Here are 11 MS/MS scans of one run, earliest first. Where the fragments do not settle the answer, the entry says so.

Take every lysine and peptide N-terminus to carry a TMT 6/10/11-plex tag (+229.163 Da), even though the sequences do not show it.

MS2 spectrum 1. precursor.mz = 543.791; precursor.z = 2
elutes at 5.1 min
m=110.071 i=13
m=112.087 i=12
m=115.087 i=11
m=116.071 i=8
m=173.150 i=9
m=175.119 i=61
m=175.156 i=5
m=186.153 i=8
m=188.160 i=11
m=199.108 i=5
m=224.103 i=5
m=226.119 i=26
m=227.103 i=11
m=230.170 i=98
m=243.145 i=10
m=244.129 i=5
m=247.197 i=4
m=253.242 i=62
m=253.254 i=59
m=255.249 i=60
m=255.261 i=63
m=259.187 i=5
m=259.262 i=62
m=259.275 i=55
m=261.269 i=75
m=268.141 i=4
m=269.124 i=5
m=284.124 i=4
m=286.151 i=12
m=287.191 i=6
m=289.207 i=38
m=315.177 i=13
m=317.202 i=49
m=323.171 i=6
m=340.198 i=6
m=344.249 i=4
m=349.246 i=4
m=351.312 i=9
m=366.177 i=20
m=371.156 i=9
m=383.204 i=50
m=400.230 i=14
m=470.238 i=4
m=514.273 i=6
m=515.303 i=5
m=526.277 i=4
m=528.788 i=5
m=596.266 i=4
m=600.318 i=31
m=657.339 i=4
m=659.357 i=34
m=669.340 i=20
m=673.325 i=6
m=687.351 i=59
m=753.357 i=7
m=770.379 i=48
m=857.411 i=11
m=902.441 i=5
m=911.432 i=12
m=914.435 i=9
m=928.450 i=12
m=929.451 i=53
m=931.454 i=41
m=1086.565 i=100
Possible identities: {"SPEGSPQR": "75%"}
Peaks accounted for: intact tag 230.170; y1 175.119; b5 687.351; y3-NH3 383.204; b1 317.202; y7 770.379; a1 289.207; a5 659.357; b4 600.318; b5-H2O 669.340; y3 400.230; imm(R-NH3) 112.087; y2-NH3 286.151; internal PEGS 371.156; y7-NH3 753.357; y6 673.325; a3 515.303; internal PEG 284.124; y4-NH3 470.238; y5-H2O 526.277; internal PEGSPQ 596.266

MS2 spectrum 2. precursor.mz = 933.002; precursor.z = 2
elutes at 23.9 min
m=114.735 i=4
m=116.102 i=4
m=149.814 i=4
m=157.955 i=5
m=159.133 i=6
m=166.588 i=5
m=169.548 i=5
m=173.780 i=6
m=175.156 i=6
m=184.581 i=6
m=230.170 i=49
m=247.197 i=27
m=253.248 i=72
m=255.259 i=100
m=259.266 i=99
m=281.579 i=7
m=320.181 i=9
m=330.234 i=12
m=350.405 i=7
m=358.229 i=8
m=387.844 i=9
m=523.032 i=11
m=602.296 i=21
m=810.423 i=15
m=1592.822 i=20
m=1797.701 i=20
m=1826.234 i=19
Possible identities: unknown

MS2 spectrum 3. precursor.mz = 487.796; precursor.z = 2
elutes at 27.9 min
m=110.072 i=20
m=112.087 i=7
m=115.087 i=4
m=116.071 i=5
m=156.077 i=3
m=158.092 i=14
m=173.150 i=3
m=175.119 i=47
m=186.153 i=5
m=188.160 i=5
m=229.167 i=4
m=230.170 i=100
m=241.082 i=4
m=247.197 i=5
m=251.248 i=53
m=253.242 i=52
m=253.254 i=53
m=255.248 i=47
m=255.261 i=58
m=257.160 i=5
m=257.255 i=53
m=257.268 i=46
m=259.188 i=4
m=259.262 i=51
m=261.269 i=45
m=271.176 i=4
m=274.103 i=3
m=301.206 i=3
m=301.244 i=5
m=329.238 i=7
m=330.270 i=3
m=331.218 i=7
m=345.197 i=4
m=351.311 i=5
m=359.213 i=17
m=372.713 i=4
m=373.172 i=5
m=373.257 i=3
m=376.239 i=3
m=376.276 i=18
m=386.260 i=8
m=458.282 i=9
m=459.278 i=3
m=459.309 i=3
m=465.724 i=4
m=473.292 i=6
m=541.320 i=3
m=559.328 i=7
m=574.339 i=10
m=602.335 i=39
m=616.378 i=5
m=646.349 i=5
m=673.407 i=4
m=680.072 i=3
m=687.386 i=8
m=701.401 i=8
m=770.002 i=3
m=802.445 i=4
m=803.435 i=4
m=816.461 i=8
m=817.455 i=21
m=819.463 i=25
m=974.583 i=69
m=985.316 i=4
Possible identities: {"VGSEVVR": "65%"}
Peaks accounted for: intact tag 230.170; p 974.583; y1 175.119; b4 602.335; y1-NH3 158.092; a4 574.339; b5 701.401; b2 386.260; b1 329.238; imm(R-NH3) 112.087; b3 473.292; y6 646.349; a1 301.244; y2-NH3 257.160; a5 673.407; y3 373.257

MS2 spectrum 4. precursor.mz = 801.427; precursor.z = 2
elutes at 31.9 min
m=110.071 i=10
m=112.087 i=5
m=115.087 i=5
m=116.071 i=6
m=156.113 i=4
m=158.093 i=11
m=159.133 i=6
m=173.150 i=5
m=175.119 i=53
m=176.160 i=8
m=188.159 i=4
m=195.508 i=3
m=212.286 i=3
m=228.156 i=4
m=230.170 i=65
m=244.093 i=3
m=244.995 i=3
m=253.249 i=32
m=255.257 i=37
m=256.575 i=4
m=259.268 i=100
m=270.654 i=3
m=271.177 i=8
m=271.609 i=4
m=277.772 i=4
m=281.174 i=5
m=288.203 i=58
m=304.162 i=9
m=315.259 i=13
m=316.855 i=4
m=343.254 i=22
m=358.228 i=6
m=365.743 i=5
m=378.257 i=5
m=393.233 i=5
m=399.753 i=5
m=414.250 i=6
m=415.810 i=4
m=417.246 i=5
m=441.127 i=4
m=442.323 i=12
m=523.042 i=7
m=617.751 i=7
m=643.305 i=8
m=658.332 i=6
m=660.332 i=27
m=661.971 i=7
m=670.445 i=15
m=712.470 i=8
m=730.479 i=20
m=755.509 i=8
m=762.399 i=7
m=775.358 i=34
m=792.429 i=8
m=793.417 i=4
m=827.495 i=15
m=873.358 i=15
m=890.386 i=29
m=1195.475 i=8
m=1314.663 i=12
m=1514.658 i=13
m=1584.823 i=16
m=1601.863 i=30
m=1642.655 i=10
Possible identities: none found

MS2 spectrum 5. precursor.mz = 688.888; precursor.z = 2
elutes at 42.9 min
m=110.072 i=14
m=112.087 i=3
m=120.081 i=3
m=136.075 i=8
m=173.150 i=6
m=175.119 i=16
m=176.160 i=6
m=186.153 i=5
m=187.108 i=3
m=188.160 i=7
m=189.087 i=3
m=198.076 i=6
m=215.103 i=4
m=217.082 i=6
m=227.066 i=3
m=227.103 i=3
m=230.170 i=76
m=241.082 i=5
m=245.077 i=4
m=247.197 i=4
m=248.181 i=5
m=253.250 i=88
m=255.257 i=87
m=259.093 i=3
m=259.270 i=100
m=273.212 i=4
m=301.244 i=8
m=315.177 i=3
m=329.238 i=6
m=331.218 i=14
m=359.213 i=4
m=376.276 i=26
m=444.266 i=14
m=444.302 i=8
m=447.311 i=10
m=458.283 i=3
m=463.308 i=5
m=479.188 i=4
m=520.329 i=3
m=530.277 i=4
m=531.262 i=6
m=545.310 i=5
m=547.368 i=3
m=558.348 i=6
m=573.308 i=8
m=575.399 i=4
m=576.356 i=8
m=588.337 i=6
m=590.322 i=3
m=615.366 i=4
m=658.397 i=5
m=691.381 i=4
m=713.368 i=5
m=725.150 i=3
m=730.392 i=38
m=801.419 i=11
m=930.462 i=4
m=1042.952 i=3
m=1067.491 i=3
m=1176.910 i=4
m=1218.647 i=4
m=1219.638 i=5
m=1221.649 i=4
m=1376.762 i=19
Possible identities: {"VDEIDEAK": "90%"}
Peaks accounted for: intact tag 230.170; y1 376.276; p 1376.762; b2 444.266; b5 801.419; y2 447.311; y3 576.356; b3 573.308; a1 301.244; y3-H2O 558.348; b1 329.238; a3 545.310; b6 930.462; y4 691.381

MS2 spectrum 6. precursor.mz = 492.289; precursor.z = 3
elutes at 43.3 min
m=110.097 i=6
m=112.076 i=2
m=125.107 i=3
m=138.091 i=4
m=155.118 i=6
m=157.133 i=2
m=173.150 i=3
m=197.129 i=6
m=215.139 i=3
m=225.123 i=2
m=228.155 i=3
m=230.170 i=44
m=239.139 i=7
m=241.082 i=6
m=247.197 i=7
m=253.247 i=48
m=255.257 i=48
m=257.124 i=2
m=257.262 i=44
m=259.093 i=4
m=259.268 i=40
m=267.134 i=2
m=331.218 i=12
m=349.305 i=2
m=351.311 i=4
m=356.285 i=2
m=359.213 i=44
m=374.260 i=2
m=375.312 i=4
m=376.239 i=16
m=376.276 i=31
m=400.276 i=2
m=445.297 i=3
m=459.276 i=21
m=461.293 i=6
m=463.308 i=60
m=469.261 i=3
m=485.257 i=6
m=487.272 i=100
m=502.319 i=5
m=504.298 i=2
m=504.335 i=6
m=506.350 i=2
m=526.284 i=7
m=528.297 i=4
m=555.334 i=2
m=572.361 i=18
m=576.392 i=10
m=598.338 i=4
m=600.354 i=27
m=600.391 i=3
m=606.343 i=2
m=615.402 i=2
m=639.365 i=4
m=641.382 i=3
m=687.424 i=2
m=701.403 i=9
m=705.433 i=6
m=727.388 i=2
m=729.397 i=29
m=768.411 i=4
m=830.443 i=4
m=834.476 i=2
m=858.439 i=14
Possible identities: {"QELEELQK": "85%"}
Peaks accounted for: b2 487.272; intact tag 230.170; y1 376.276; b4 729.397; b3 600.354; a2 459.276; a3 572.361; b5 858.439; a4 701.403; y2 504.335; internal LEEL 485.257; a5 830.443; b2-H2O 469.261; y3-NH3 600.391

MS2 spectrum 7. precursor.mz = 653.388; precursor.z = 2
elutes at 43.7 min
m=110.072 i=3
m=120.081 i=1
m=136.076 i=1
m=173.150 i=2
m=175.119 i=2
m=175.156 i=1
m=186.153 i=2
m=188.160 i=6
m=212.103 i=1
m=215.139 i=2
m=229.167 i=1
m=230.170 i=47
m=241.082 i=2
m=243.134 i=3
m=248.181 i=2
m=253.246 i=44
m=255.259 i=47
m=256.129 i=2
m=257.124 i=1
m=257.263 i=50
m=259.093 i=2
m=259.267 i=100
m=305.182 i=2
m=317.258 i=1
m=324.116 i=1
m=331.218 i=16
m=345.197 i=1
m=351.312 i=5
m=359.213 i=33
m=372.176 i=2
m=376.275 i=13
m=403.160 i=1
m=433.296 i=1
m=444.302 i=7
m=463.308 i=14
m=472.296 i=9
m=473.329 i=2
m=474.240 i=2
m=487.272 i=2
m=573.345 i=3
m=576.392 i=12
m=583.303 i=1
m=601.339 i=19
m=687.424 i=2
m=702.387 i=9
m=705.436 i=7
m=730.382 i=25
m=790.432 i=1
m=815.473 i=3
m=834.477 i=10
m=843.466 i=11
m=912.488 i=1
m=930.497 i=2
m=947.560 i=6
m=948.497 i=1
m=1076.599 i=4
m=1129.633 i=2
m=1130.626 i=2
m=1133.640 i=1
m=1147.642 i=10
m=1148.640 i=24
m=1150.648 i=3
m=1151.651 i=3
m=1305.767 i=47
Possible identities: {"ELEETVK": "65%"}
Peaks accounted for: intact tag 230.170; p 1305.767; b1 359.213; b4 730.382; b3 601.339; a1 331.218; y1 376.275; y3 576.392; y5 834.477; b2 472.296; a4 702.387; y4 705.436; a2 444.302; y6 947.560; a3 573.345; b6 930.497; internal LEE 372.176; y4-H2O 687.424; b6-H2O 912.488

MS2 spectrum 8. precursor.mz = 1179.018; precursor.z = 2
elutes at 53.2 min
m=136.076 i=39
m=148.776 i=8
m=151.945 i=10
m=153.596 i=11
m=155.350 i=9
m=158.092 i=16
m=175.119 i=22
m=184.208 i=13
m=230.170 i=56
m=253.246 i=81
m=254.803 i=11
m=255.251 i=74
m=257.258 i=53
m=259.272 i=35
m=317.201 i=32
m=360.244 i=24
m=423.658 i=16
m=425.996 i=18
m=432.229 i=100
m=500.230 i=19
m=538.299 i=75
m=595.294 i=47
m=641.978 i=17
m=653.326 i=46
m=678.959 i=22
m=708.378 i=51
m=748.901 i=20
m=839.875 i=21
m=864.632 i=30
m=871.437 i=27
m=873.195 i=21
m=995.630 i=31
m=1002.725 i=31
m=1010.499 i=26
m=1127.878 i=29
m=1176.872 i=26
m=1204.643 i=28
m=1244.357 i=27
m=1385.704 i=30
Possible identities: {"SDYLYGGDSASDEDDLYSR": "90%"}
Peaks accounted for: b2 432.229; y4 538.299; intact tag 230.170; b4 708.378; b3 595.294; y5 653.326; imm(Y) 136.076; b1 317.201; b5 871.437; y1 175.119; y1-NH3 158.092

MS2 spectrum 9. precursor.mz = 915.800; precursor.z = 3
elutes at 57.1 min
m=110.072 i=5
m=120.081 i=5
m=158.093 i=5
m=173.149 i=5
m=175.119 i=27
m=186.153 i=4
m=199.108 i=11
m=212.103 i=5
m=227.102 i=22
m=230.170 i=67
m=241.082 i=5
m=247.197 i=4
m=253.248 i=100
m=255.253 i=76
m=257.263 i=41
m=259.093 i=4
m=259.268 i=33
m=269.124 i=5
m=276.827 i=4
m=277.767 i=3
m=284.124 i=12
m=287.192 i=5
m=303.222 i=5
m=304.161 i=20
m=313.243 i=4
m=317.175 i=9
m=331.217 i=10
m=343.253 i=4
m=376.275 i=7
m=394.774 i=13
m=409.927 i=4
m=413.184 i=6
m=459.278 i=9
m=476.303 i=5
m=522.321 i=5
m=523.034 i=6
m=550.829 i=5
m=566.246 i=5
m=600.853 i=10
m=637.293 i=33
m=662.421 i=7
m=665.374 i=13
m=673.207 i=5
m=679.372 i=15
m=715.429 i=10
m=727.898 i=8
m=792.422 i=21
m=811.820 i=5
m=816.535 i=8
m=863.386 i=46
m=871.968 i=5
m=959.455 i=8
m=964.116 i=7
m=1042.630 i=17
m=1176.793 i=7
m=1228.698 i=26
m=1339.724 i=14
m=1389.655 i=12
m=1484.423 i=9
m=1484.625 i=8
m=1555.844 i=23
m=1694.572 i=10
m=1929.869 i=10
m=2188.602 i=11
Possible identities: {"TQKPEGEEPEWLPEGFEER": "99%"}
Peaks accounted for: intact tag 230.170; y7 863.386; y5 637.293; y1 175.119; b7 1228.698; b10²⁺ 792.422; y2 304.161; b5 1042.630; b8²⁺ 679.372; b8-H2O 1339.724; internal PEG 284.124; b1 331.217; y16 1929.869; b2 459.278; b9²⁺ 727.898; y8-NH3 959.455; b3 816.535; internal PEW 413.184; imm(F) 120.081; y1-NH3 158.093; a1 303.222

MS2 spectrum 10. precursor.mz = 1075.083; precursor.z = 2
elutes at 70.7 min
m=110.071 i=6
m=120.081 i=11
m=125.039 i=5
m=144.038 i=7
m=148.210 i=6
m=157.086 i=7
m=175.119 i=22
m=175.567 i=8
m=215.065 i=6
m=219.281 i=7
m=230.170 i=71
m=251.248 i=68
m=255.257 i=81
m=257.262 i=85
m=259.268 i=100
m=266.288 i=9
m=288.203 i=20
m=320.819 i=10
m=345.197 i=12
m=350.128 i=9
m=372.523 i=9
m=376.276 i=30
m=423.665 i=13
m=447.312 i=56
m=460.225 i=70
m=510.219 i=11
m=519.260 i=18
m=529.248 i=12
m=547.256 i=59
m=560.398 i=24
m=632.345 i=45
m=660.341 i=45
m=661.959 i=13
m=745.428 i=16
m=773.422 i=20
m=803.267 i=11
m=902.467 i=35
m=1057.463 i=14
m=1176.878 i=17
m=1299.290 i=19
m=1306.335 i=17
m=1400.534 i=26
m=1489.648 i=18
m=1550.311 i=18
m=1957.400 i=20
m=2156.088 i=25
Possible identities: {"DDSIIEASTLDEAIAK": "95%"}
Peaks accounted for: intact tag 230.170; b2 460.225; b3 547.256; y2 447.312; a4 632.345; b4 660.341; b6 902.467; y1 376.276; y3 560.398; b5 773.422; a3 519.260; a5 745.428; b1 345.197; b3-H2O 529.248

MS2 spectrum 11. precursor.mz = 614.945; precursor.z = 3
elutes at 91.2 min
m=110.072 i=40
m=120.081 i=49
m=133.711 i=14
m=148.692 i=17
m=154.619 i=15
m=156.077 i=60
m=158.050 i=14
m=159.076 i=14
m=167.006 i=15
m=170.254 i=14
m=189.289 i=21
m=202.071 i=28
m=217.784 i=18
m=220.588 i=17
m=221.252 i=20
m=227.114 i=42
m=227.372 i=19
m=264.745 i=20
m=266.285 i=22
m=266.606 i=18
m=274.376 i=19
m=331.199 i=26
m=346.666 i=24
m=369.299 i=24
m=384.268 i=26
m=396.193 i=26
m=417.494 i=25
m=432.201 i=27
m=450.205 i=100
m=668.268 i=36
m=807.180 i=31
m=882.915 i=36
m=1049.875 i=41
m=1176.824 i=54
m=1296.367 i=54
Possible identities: no reliable match

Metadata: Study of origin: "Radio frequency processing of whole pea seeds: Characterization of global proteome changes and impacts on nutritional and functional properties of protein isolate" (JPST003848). Sample origin: Lathyrus oleraceus subsp. oleraceus. Protein isolate from pea seeds, TMT labelling, fractionation into 8 fractions per plex, LC-MS/MS on Q Exactive. The protease used was trypsin. Spectra were acquired on Q Exactive.